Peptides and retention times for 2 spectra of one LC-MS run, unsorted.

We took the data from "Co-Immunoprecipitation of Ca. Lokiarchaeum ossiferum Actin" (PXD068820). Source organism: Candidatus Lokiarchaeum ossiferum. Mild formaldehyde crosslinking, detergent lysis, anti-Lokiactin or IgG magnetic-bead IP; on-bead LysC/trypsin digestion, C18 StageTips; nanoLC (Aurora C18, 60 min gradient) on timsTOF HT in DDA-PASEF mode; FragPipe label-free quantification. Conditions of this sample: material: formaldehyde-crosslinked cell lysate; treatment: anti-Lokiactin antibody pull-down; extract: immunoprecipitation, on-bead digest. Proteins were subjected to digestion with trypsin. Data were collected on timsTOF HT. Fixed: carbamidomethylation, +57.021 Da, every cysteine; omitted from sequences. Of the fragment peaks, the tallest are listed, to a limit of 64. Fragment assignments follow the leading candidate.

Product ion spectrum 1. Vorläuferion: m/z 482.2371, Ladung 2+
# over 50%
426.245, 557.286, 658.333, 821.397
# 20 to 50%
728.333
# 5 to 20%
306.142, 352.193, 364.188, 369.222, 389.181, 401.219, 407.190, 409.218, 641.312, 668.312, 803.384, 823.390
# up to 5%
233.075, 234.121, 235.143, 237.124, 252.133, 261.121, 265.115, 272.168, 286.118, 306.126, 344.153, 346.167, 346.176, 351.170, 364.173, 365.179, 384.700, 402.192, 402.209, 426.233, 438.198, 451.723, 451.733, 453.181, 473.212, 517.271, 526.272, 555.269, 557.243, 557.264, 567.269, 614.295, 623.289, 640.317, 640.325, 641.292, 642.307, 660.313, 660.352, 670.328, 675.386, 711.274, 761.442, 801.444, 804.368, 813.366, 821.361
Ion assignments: 272.168 y2+ +PR, 369.222 y3+ +P, 426.245 y4+ +G, 557.286 y5+ +M, 658.333 y6+ +T, 821.397 y7+ +Y, 306.142 b2+ +(+43.01)-VY, 407.190 b3+ +T, 352.193 y3-NH3+, 409.218 y4-NH3+, 640.325 y6-H2O+, 641.312 y6-NH3+, 803.384 y7-H2O+, 804.368 y7-NH3+, 402.192 y7-H2O++, 389.181 b3-H2O+, 237.124 internal YT-CO, 252.133 internal GPP, 265.115 internal YT, 286.118 internal MGP, 453.181 internal YTMG
Peptide call: (+43.01)-VYTMGPPR [high]
RT: 38.7 min

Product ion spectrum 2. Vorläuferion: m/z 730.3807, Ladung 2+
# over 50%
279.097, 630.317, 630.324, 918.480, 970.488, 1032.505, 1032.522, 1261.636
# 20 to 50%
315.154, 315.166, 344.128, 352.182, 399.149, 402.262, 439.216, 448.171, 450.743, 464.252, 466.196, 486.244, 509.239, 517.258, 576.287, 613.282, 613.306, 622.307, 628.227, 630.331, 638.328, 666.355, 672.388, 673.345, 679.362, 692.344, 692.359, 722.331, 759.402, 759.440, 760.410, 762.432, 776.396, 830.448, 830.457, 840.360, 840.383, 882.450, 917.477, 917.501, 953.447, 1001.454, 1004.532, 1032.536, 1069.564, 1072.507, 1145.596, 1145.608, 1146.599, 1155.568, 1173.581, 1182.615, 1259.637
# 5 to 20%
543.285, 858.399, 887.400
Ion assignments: 672.388 y5+, 759.402 y6+ +S, 830.448 y7+ +A, 917.477 y8+ +S, 1032.505 y9+ +D, 1145.596 y10+ +I, 1259.637 y11+ +N, 630.324 y11++, 315.166 b3+ +SLN, 543.285 b5+ +ID, 630.317 b6+ +S, 1072.507 b10+, 613.282 b6-NH3+, 1146.599 y10+ iso1
Peptide call: SLNIDSASFHQIK [very high]
RT: 37.3 min